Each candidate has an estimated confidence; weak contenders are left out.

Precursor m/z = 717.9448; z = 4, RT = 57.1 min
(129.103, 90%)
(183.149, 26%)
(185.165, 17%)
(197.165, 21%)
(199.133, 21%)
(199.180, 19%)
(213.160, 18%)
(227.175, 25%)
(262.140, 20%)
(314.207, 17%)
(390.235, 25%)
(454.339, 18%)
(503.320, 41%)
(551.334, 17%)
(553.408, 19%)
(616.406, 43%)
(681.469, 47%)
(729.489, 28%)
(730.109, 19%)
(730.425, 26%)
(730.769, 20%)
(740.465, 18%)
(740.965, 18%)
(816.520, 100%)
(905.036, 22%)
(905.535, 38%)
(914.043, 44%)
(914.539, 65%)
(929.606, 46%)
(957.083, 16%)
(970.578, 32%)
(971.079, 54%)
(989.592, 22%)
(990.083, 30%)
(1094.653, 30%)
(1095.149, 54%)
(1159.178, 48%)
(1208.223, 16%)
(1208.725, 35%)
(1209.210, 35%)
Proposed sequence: KVLIVGAPIWFRVPYSIISLLLKDK (99%)
Elemental formula: C141H230N32O31; Precursor mass error: +3.3 ppm; Explained intensity: 80%; Observed mass: 2867.750 Da
Marked peaks:
129.103  y1-H2O
185.165  internal VL-CO
199.180  internal LI-CO
213.160  internal VL
227.175  internal LI
262.140  y2
314.207  internal SII
390.235  y3
454.339  b4
503.320  y4
553.408  b5
616.406  y5
681.469  b7
729.489  y6
730.109  y18^3
740.465  b13^2
740.965  b13^2 13C
816.520  y7
905.036  b16-H2O^2
905.535  b16-NH3^2
914.043  b16^2
914.539  b16^2 13C
929.606  y8
970.578  b17^2
971.079  b17^2 13C
989.592  y16^2
1094.653  y18^2
1095.149  y18^2 13C
1208.223  y21^2
1208.725  y21^2 13C

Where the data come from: The specimen is from Homo sapiens. The digestion used trypsin. Peptide fragmentation: HCD.